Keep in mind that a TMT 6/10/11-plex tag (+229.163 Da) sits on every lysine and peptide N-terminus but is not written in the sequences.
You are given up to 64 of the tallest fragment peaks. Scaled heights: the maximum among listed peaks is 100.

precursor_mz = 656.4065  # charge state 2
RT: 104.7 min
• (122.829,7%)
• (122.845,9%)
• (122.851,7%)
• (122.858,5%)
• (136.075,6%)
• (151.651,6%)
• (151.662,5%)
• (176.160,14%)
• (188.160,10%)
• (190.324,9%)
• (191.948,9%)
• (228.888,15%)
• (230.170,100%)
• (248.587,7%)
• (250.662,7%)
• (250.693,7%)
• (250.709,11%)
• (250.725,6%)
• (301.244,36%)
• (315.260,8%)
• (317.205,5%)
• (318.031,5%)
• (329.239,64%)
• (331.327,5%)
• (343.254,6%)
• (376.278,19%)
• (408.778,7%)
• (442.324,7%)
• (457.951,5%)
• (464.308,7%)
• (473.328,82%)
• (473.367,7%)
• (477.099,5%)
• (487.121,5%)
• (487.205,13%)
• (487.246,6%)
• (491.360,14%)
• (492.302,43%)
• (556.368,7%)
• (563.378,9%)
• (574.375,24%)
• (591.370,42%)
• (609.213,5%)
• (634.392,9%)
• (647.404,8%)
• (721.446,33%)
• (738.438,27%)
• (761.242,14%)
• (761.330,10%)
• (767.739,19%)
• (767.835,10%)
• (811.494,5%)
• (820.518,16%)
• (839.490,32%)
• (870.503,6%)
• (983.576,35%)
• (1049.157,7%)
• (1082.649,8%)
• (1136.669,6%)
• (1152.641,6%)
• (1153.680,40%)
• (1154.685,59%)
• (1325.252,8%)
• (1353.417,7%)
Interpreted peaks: imm(Y) = 136.075 | tag ion = 230.170 | a1 = 301.244 | b1 = 329.239 | y1 = 376.278 | a2 = 464.308 | y2 = 473.328 | b2 = 492.302 | y3-18 = 556.368 | a3 = 563.378 | y3 = 574.375 | b3 = 591.370 | prec-18^2 = 647.404 | y4 = 721.446 | b4 = 738.438 | a5 = 811.494 | y5 = 820.518 | b5 = 839.490 | y6 = 983.576
First choice: VYVFTPK
Confidence: 0.99
PTMs: only the fixed ones
Elemental formula: C59[13C]8H104N10[15N]2O14
Calculated monoisotopic mass: 1310.8004 Da
Matched intensity: 57%
Cleavages seen: 6 of 6
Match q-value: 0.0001

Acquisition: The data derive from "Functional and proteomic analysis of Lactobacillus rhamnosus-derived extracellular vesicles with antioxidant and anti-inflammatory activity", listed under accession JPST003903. The sample derives from Lacticaseibacillus rhamnosus. Experimental condition: strain: BS-Pro-8 (KCTC 15876BP); material: bacterial vesicles (extracellular vesicles and cell-derived vesicles, pooled); method: TMT 6-plex, nano-LC C18, Orbitrap Exploris 480; tmt channels: extracellular vesicles and cell-derived vesicles. The proteins underwent trypsin digestion. Fragmentation used: HCD.